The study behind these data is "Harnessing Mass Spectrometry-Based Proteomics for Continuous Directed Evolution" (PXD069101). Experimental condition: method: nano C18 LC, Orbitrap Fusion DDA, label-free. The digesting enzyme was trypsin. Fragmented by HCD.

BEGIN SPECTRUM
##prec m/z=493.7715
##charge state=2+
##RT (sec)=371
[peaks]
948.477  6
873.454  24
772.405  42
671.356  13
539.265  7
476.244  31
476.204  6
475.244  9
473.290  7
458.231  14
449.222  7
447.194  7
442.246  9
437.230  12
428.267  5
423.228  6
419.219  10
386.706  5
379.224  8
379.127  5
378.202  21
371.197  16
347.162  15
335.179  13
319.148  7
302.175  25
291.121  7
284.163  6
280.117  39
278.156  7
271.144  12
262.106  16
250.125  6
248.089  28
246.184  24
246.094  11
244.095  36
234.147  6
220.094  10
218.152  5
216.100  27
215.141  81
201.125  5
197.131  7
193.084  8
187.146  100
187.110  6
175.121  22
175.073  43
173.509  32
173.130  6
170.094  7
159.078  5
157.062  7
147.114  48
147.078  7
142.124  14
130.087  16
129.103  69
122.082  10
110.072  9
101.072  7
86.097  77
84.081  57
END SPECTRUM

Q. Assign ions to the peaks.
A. 84.081 K-NH3 immonium, 86.097 L/I immonium, 101.072 Q immonium, 110.072 H immonium, 129.103 y1-H2O, 130.087 y1-NH3, 147.114 y1, 187.146 a2, 197.131 b2-H2O, 215.141 b2, 234.147 y2, 386.706 y7 2+, 437.230 y8 2+, 442.246 y4, 671.356 y6, 772.405 y7, 873.454 y8

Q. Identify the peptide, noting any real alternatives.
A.
1. ITTTQHASK - very strong